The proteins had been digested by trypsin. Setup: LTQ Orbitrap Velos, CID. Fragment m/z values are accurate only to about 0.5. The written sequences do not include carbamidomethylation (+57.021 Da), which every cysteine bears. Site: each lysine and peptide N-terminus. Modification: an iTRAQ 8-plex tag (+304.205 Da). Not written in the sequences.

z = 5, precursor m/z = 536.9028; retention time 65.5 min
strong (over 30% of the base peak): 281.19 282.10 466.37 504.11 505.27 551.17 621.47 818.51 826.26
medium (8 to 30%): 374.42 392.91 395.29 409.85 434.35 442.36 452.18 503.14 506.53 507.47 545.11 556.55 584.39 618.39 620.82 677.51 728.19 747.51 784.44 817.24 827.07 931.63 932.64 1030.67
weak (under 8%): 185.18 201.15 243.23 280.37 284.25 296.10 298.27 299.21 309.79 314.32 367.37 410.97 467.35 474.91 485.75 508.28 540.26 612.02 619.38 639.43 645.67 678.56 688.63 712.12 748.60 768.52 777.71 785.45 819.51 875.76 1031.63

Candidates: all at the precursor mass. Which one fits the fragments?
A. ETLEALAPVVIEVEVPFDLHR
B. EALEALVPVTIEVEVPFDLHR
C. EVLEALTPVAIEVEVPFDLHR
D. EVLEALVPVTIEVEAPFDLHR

B
Matching b and y ions: 13 for A, 26 for B, 13 for C and 7 for D.

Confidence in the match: confident, 99%
Peak assignments: 374.42: b4++ | 392.91: y6++ | 409.85: b5++ | 434.35: b1 | 442.36: y7++ | 452.18: y11+++ | 466.37: b6++ | 540.26: y4 | 551.17: y14+++ | 556.55: y9++ | 584.39: y15+++ | 618.39: b3 | 619.38: b3 iso1 | 620.82: y10++ | 677.51: y11++ | 712.12: b11-H2O++ | 728.19: y12++ | 747.51: b4 | 748.60: b4 iso1 | 768.52: y13-H2O++ | 777.71: y13++ | 784.44: y6 | 818.51: b5 | 819.51: b5 iso1 | 826.26: y14++ or b13-H2O++ | 875.76: y15++ | 931.63: b6 | 932.64: b6 iso1 | 1030.67: b7 | 1031.63: b7 iso1